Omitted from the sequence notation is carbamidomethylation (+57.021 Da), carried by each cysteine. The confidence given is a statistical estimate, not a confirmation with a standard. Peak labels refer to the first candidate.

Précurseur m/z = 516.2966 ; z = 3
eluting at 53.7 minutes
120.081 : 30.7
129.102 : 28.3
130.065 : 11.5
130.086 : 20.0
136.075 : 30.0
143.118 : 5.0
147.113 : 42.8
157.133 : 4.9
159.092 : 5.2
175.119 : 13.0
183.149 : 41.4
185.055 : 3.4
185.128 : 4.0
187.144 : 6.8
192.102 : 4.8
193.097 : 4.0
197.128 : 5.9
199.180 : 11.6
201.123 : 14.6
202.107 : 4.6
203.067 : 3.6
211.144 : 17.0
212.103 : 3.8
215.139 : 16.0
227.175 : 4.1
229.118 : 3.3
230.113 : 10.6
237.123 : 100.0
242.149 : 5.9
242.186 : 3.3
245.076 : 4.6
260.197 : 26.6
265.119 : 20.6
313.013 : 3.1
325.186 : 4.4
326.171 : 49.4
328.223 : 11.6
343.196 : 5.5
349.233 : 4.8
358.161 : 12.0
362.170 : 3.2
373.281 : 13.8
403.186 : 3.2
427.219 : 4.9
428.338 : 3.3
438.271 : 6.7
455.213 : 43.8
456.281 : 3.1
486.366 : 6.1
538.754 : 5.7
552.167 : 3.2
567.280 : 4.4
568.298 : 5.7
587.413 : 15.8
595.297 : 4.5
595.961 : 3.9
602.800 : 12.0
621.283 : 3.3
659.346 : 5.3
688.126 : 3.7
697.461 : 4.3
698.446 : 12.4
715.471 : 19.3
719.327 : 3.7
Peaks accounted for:
- y1 +K, 147.113
- y2 +L, 260.197
- y3 +I, 373.281
- y3++, 187.144
- y4 +L, 486.366
- y5 +T, 587.413
- y6 +Q, 715.471
- b2 +TY, 265.119
- b3 +P, 362.170
- b6 +LDE, 719.327
- y1-H2O, 129.102
- y1-NH3, 130.086
- y2-H2O, 242.186
- y6-H2O, 697.461
- y6-NH3, 698.446
- y6-H2O++, 349.233
- a2, 237.123
- PL-CO internal, 183.149
- TL-H2O internal, 197.128
- LI-CO internal, 199.180
- LD-CO internal, 201.123
- PL internal, 211.144
- QT-H2O internal, 212.103
- TL internal, 215.139
- LI internal, 227.175
- LD internal, 229.118
- QT internal, 230.113
- IQ internal, 242.149
- DE internal, 245.076
- IQT-H2O internal, 325.186
- PLD internal, 326.171
- TLI internal, 328.223
- IQT internal, 343.196
- LDE internal, 358.161
- PLDE internal, 455.213
- IQTL internal, 456.281
- PLDEI internal, 568.298
- immonium Y, 136.075
ID: TYPLDEIQTLILK
Confidence: 99%
Mods: none; Explained intensity: 80%; Cleavages seen: 9 of 12; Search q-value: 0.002; Order not fixed by the main ion series: T1-Y2, L4-E6

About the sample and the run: The protein sample was treated with trypsin for digestion. Instrument: Q Exactive; fragmentation: HCD.